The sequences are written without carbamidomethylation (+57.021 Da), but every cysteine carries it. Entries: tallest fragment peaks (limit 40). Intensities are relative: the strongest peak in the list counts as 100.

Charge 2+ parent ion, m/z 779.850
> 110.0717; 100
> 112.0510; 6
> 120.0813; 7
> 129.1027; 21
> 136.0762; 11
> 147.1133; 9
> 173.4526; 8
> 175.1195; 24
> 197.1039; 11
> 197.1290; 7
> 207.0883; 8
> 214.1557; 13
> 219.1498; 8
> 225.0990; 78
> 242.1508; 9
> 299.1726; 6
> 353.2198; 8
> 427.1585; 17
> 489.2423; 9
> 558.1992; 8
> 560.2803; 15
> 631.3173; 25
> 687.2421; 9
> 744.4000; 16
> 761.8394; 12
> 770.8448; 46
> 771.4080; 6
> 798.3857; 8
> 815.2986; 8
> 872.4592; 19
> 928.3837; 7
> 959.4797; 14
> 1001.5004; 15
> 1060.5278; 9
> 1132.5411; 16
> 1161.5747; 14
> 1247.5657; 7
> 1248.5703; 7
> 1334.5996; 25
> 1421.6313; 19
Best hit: HSSDMEQLAANAER
Certainty: 0.99
Modifications: none | Formula: C61H99N21O25S | Calculated mass: 1557.6842 Da | Neutral mass: 1557.685 Da | Stretches of unproven order: N11-E13
Marked peaks: {"immonium H": 110.0717, "y1": 175.1195, "a2": 197.1039, "b2-H2O": 207.0883, "int(QL-CO)": 214.1557, "b2": 225.0990, "int(QL)": 242.1508, "b4": 427.1585, "y4": 489.2423, "b5": 558.1992, "y5": 560.2803, "y6": 631.3173, "b6": 687.2421, "y7": 744.4000, "parent-H2O^2+": 770.8448, "b7": 815.2986, "y8": 872.4592, "b8": 928.3837, "y9": 1001.5004, "y10": 1132.5411, "y11": 1247.5657, "y11 13C": 1248.5703, "y12": 1334.5996, "y13": 1421.6313}

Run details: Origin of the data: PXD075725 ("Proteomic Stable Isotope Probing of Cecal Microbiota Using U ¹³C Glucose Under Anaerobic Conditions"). Recorded for this sample: organism: mouse cecal microbiota; treatment: 100% U-13C glucose labelling; medium: deoxygenated M9 medium with 0.3 g/L sodium thioglycolate; setting: anaerobic incubation. The digestion used trypsin. Fragmentation was carried out by HCD, with Orbitrap Fusion Lumos as the instrument.